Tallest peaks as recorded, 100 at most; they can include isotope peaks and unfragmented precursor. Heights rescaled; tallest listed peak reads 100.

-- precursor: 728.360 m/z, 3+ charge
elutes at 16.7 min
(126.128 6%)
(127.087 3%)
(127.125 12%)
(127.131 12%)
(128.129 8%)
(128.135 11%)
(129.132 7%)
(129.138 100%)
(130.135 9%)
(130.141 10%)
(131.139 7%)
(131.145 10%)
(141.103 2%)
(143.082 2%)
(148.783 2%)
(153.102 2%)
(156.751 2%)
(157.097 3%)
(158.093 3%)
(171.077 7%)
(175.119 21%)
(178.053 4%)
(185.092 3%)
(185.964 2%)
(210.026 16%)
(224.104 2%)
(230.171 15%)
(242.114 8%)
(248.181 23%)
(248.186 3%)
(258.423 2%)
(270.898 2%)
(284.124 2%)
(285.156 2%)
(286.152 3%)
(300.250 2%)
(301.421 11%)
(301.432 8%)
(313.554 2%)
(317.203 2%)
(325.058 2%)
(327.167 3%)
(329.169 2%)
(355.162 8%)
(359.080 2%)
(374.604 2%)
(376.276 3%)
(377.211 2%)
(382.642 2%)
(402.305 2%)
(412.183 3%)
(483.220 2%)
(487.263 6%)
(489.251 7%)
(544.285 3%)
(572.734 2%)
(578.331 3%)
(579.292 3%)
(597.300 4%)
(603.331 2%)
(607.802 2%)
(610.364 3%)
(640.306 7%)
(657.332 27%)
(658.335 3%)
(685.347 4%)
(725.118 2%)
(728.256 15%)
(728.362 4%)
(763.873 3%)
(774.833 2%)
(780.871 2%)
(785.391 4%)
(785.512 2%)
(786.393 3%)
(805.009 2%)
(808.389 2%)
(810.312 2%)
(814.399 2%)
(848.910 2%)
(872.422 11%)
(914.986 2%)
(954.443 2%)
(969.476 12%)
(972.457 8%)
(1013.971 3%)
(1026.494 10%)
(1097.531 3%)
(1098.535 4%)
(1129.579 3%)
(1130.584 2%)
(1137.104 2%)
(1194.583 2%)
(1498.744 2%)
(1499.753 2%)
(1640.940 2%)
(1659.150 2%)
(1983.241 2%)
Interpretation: [+229.1629]-SGDRGETGPAGPSGAP[+15.9949]GP[+15.9949]AGAR (prob. 75%) / something else (prob. 25%)
Precursor neutral mass: 2182.058 Da
Peaks accounted for: reporter = 126.128, reporter = 127.125, reporter = 127.131, reporter = 128.129, reporter = 128.135, reporter = 129.132, reporter = 129.138, reporter = 130.135, reporter = 130.141, reporter = 131.139, reporter = 131.145, int. P[+15.9949]G-CO = 143.082, int. PS-CO = 157.097, y(1)-NH3 = 158.093, int. P[+15.9949]G = 171.077, y(1) = 175.119, int. PS = 185.092, int. GPS-H2O = 224.104, cleaved tag = 230.171, int. GPS = 242.114, int. P[+15.9949]GP[+15.9949] = 284.124, y(3)-NH3 = 286.152, b(1) = 317.203, int. TGPA = 327.167, y(7)^2 = 329.169, int. AP[+15.9949]GP[+15.9949] = 355.162, int. P[+15.9949]GP[+15.9949]AG = 412.183, int. PSGAP[+15.9949]G = 483.220, y(5) = 487.263, b(3) = 489.251, y(6) = 544.285, b(10)^2 = 579.292, b(11)^2 = 607.802, y(7)-NH3 = 640.306, y(7) = 657.332, y(7)+i = 658.335, b(5)-NH3 = 685.347, parent^3 = 728.362, b(15)^2 = 763.873, y(9) = 785.391, y(9)+i = 786.393, b(17)^2 = 848.910, y(10) = 872.422, y(11) = 969.476, b(8)-NH3 = 972.457, y(12) = 1026.494, y(13) = 1097.531, y(13)+i = 1098.535, y(14) = 1194.583

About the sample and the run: Sampled organism(s): Mus musculus. The sample: run type: fraction series; material: hippocampus; time: 12 months of age; extract: RIPA-insoluble fraction (8 M urea, 2% SDS); tmt mix: wild type and N40K transgenic; fraction: 15. Proteins were subjected to digestion with trypsin. Setup: Q Exactive HF, HCD.